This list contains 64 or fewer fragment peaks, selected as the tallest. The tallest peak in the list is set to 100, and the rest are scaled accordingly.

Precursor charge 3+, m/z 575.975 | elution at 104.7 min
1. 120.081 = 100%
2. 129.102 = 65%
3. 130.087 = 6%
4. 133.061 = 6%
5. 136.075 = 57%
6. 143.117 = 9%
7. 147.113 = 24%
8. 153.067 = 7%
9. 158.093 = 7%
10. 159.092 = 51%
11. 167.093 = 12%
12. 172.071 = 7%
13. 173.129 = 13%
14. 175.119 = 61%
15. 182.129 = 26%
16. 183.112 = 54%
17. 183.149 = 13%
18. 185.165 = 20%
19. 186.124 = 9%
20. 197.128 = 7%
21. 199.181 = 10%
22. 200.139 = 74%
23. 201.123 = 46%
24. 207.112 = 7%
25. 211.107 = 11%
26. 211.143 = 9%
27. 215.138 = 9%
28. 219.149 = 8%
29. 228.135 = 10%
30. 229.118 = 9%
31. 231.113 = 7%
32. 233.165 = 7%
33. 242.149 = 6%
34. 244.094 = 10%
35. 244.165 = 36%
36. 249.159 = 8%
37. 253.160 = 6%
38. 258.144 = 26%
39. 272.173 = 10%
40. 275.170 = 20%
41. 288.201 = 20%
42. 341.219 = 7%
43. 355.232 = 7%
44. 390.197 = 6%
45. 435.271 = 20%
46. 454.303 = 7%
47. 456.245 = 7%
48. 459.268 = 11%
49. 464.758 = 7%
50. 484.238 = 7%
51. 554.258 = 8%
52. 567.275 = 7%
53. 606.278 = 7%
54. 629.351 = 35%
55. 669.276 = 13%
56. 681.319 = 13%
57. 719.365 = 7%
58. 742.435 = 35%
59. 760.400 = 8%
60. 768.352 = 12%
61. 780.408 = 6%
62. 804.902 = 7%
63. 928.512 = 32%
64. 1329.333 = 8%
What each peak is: 175.119 y1 +R; 288.201 y2 +I; 435.271 y3 +F; 629.351 y4 +H[+57.0215]; 742.435 y5 +L; 928.512 y6 +W; 464.758 y6++; 228.135 b2 +QV; 456.245 b4 +DL; 158.093 y1-NH3; 211.107 b2-NH3; 567.275 b5-H2O; 681.319 b6-H2O; 200.139 a2; 201.123 int(DL-CO); 229.118 int(DL); 244.094 int(EN); 120.081 immonium F; 159.092 immonium W
Interpretation: QVDLENVWLH[+57.0215]FIR, 90%
PTMs: carbamidomethylation on H10; Monoisotopic mass: 1724.8998 Da; Matched intensity: 47%; Bond coverage: 8 of 12; Protein's organism: Homo sapiens; Precursor neutral mass: 1724.903 Da; Order not shown by the fragments: Q1-V2, D3-L4, E5-V7

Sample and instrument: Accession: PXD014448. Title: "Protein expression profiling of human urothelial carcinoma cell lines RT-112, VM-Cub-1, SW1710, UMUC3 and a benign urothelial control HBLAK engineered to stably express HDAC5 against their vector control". Taxonomy: Homo sapiens. The sample: strain: UM-UC-3; material: cultured cells; genotype: empty vector control; health: urothelial carcinoma; medium: DMEM GlutaMAX with 10% fetal calf serum. The peptides result from digestion with trypsin. Which instrument and fragmentation? Q Exactive and HCD.